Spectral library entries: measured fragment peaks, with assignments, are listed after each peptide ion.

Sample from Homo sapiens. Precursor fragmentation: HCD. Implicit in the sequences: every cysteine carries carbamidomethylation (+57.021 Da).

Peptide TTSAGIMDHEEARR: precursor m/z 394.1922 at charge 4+
110.073,"0.21" (imm(H))
112.077,"0.04"
120.082,"0.03"
129.104,"0.22"
130.087,"0.41"
130.160,"0.20"
131.083,"0.41" (int(SA-CO))
143.119,"0.10"
151.030,"0.03"
157.098,"0.12"
159.078,"0.18" (int(SA))
161.094,"0.10" (int(TS-CO))
166.062,"0.13"
171.078,"0.04" (int(TS-H2O))
175.108,"0.23" (a2)
175.121,"0.15" (y1)
183.151,"0.11"
187.146,"0.13"
189.089,"0.05" (int(TS))
201.634,"0.05" (y3^2+)
203.104,"0.12" (b2)
209.141,"0.10"
216.100,"0.06" (int(SAG))
220.109,"0.06"
237.136,"0.27"
305.993,"0.30"
337.024,"0.04"
369.207,"0.04"
374.218,"0.05"
378.682,"0.12"
378.935,"0.05"
385.184,"0.04"
399.207,"0.74" (y6^2+)
405.200,"0.10" (y10^3+)
405.867,"0.04"
407.707,"0.04"
429.217,"0.04"
445.925,"0.17"
456.719,"0.24" (y7^2+)
463.745,"0.03"
480.906,"0.03"
484.743,"0.11"
499.268,"0.10"
511.279,"0.05"
513.240,"0.04" (y8-H2O^2+)
513.727,"0.05" (y8-NH3^2+)
522.241,"0.79" (y8^2+)
522.310,"0.05"
563.317,"0.09"
563.816,"0.12"
578.784,"0.17" (y9^2+)
591.762,"0.03"
598.289,"0.04" (y10-H2O^2+)
598.785,"0.15" (y10-NH3^2+)
607.295,"1.00" (y10^2+)
611.352,"0.04"
620.357,"0.05"
642.816,"0.38" (y11^2+)
686.329,"0.05" (y12^2+)
686.830,"0.10"
753.351,"0.05"
754.343,"0.03"
813.402,"0.04"
1199.582,"0.03"
Posterior probability: 99%

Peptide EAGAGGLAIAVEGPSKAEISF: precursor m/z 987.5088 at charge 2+
136.075,"0.38"
147.113,"0.24"
166.086,"0.21" (y1)
173.091,"0.15" (a2)
183.076,"0.20" (b2-H2O)
201.087,"0.22" (b2)
201.123,"0.22" (int(IS))
212.102,"0.19"
226.119,"0.23"
226.154,"0.17"
227.102,"0.14"
244.165,"0.64"
253.117,"0.35" (y2)
258.108,"0.26" (b3)
283.141,"0.15"
299.171,"0.26" (int(AGGL))
311.134,"0.25" (b4-H2O)
313.186,"0.45" (int(PSK))
328.196,"0.17"
341.145,"0.22"
356.191,"0.13"
368.155,"0.31" (b5-H2O)
370.208,"0.38" (int(GPSK))
399.235,"0.26"
425.177,"1.00" (b6-H2O)
427.229,"0.31"
443.185,"0.19" (b6)
454.229,"0.14"
498.265,"0.21"
499.251,"0.20"
510.264,"0.20"
511.254,"0.15"
513.265,"0.14" (int(PSKAE))
528.279,"0.28" (a7)
538.261,"0.73" (b7-H2O)
552.278,"0.19"
556.272,"0.32" (b7)
570.286,"0.37"
599.314,"0.19" (a8)
609.297,"0.62" (b8-H2O)
626.353,"0.23" (int(PSKAEI))
627.305,"0.44" (b8)
669.358,"0.23"
683.371,"0.57"
694.384,"0.16" (y6)
699.328,"0.22"
722.381,"0.26" (b9-H2O)
740.395,"0.29" (b9)
770.402,"0.16"
794.406,"0.14"
798.401,"0.15"
812.417,"0.29"
869.434,"0.31"
878.461,"0.19" (y8)
911.480,"0.13"
935.478,"0.42" (y9)
982.513,"0.33"
1053.558,"0.17"
1064.531,"0.19" (y10)
1163.592,"0.24" (y11)
1234.641,"0.36" (y12)
1271.721,"0.14"
1347.716,"0.18" (y13)
1418.744,"0.20" (y14)
Posterior probability: 99%

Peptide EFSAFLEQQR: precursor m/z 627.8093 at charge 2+
120.081,"0.52" (imm(F))
131.082,"0.03" (int(SA-CO))
159.077,"0.05" (int(SA))
175.119,"0.16" (y1)
186.091,"0.08"
191.117,"0.05"
213.992,"0.14"
231.113,"0.35"
232.003,"0.12"
233.165,"0.08"
241.998,"0.07"
249.123,"0.69" (a2)
255.019,"0.39"
256.002,"0.17"
256.997,"0.06"
259.108,"0.21" (b2-H2O)
273.030,"0.39"
274.014,"0.10"
277.118,"0.20" (b2)
279.020,"0.07"
283.014,"0.10"
284.009,"0.63"
286.151,"0.06" (y2-NH3)
288.134,"0.07" (int(FSA-H2O))
297.029,"0.08"
303.178,"0.13" (y2)
306.145,"0.08" (int(FSA))
315.040,"0.23"
318.145,"0.06"
328.129,"0.27"
346.139,"0.40" (b3-H2O)
371.171,"0.21"
389.182,"0.09"
394.938,"0.03"
399.166,"0.30"
414.207,"0.06" (y3-NH3)
417.176,"0.33" (b4-H2O)
429.976,"0.06"
431.236,"0.36" (y3)
453.977,"0.12"
455.967,"0.27"
465.960,"0.14"
468.990,"0.06"
471.988,"0.31"
478.981,"0.07"
479.966,"0.22"
483.991,"0.07"
496.994,"0.93"
497.980,"0.06"
506.979,"0.07"
507.972,"0.37"
508.991,"0.06"
509.992,"0.09"
520.994,"0.15"
522.978,"0.05"
542.271,"0.05" (y4-H2O)
543.258,"0.08"
560.279,"0.84" (y4)
564.246,"0.06" (b5-H2O)
656.339,"0.07" (y5-NH3)
673.363,"1.00" (y5)
820.431,"0.90" (y6)
891.468,"0.35" (y7)
978.500,"0.78" (y8)
Posterior probability: 99%